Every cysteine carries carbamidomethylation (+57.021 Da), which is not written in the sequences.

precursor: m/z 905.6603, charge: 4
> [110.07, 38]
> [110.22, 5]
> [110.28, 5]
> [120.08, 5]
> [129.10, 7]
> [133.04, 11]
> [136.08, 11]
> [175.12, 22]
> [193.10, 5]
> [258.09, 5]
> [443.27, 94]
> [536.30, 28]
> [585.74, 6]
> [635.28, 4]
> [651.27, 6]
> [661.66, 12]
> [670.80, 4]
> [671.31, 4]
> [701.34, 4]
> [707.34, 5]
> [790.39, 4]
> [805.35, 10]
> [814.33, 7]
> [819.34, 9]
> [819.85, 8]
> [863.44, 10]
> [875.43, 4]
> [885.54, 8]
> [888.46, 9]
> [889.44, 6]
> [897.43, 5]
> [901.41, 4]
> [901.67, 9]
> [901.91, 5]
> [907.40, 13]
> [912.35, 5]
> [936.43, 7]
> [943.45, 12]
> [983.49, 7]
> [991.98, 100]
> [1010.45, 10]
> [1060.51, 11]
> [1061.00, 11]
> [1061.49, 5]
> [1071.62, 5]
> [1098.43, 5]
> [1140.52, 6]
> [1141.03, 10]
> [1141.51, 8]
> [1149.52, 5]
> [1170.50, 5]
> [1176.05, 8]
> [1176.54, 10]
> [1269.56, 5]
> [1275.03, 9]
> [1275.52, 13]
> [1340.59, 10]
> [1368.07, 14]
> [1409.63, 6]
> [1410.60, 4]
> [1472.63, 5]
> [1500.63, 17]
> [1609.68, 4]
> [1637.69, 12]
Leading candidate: GYCNRYPVCVACHPCFQTYDADLREQALR
Confidence in the match: 90%
Mods: only the fixed ones
Intensity explained: 76%
Fragment matches:
Imm-H	110.07
Imm-F	120.08
Imm-C(cam)	133.04
Imm-Y	136.08
y1	175.12
a2	193.10
y7^2	443.27
y9^2	536.30
b9^2	585.74
b10^2	635.28
b5	651.27
y16^3	661.66
b11^2	670.80
y17^3	707.34
b6	814.33
b13^2	819.34
y14^2	863.44
y7	885.54
prec-NH3^4	901.41
prec-NH3^4 iso1	901.67
prec-NH3^4 iso2	901.91
b22^3	912.35
y15^2	943.45
y16^2	991.98
b8	1010.45
y17^2	1060.51
y9	1071.62
y18^2	1140.52
y18^2 iso1	1141.03
b9	1170.50
y19^2	1176.05
b10	1269.56
b20^2	1275.03
b11	1340.59
b22^2	1368.07
a12	1472.63
b12	1500.63
b13	1637.69

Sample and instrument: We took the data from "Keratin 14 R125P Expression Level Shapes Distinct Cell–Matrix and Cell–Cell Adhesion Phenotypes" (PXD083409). Sample from Homo sapiens. Recorded for this sample: material: integrin adhesion complexes from keratinocytes; time: 72 h culture; extract: DTBP-crosslinked integrin adhesion complex isolation, in-gel trypsin digestion. For digestion, trypsin was used. Note that the instrument was Q Exactive HF.